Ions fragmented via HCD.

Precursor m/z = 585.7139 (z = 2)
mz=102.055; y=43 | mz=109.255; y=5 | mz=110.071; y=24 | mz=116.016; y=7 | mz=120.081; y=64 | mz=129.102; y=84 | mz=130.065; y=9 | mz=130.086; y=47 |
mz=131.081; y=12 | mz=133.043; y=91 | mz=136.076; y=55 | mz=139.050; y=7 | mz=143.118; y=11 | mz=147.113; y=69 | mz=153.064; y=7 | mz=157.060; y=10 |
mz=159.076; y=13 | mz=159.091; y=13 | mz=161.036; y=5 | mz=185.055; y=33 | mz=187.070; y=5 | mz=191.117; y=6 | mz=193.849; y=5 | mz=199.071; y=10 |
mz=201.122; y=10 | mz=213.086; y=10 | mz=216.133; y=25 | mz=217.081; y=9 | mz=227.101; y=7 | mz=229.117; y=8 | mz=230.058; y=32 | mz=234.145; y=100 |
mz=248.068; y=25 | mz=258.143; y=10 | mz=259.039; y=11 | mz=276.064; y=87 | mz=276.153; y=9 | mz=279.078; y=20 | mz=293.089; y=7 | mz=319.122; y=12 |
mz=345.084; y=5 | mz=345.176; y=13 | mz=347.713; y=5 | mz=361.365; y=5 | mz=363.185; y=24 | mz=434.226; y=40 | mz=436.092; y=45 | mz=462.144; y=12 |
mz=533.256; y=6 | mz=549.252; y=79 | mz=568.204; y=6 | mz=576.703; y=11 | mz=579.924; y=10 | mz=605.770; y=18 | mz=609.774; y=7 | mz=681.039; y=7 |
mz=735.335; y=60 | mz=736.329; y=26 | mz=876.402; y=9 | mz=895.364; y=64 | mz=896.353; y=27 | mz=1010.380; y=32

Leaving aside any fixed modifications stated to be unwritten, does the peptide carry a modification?
Yes, specifically carbamidomethylation on C1 and carbamidomethylation on C3.

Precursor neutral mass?
First m/z − 1.00728, then × 2: 1169.413 Da.

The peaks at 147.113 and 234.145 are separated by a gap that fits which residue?
The difference is 87.032, which corresponds to serine (S), residue mass 87.032.

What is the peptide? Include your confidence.
C[+57.0215]DC[+57.0215]WDAESK
Probability correct: 99%
Runners-up: -

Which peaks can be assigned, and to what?
102.055  immonium E
129.102  y1-H2O
130.086  y1-NH3
133.043  a1
147.113  y1
159.076  int(DA-CO)
159.091  immonium W
187.070  int(DA)
199.071  int(ES-H2O)
216.133  y2-H2O
217.081  int(ES)
234.145  y2
248.068  a2
276.064  b2
345.176  y3-H2O
363.185  y3
434.226  y4
436.092  b3
462.144  int(DC[+57.0215]W)
549.252  y5
576.703  p-H2O^2
735.335  y6
895.364  y7
1010.380  y8